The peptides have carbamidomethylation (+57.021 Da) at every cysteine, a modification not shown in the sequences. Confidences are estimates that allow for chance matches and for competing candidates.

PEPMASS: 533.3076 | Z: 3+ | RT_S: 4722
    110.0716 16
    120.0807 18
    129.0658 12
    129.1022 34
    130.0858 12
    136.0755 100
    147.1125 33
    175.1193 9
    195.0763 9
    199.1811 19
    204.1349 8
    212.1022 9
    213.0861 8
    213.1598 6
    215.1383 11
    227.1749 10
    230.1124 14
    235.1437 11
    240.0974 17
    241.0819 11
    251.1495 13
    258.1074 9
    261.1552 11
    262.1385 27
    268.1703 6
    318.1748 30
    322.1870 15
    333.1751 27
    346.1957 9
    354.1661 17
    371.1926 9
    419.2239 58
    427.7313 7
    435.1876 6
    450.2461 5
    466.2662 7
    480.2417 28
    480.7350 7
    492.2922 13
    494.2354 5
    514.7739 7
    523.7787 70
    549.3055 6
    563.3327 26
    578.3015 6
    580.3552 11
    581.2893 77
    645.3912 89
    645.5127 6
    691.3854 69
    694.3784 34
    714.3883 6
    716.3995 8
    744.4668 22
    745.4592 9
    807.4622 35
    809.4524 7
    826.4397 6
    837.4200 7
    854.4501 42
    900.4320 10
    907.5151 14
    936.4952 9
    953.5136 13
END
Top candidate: IHALGAQYVLITGGGK
Match confidence: secure
Mods: none; Monoisotopic mass: 1596.8988 Da; Mass error: +1.4 ppm; Explained intensity: 56%; Cleavages seen: 12 of 15; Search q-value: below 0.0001; Protein's organism: Bacillus atrophaeus; Order taken from the database: I1-H2, L4-G5
Matched peaks:
- 110.0716: immonium H
- 129.0658: int GA
- 129.1022: y1-H2O
- 130.0858: y1-NH3
- 136.0755: immonium Y
- 147.1125: y1
- 199.1811: int LI-CO
- 204.1349: y2
- 213.1598: int VL
- 215.1383: int IT
- 227.1749: int LI
- 251.1495: b2
- 261.1552: y3
- 318.1748: y4
- 322.1870: b3
- 346.1957: b7^2
- 419.2239: y5
- 427.7313: b8^2
- 492.2922: b5
- 563.3327: b6
- 645.3912: y7
- 691.3854: b7
- 744.4668: y8
- 837.4200: b8-NH3
- 854.4501: b8
- 907.5151: y9
- 936.4952: b9-NH3
- 953.5136: b9

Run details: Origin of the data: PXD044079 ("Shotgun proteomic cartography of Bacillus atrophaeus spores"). Organism(s): Bacillus atrophaeus ATCC 9372. The sample: strain: ATCC 9372; material: spores; extract: SDS-PAGE single band, trypsin digest. Protein cleavage by trypsin. Spectrometer: Q Exactive HF.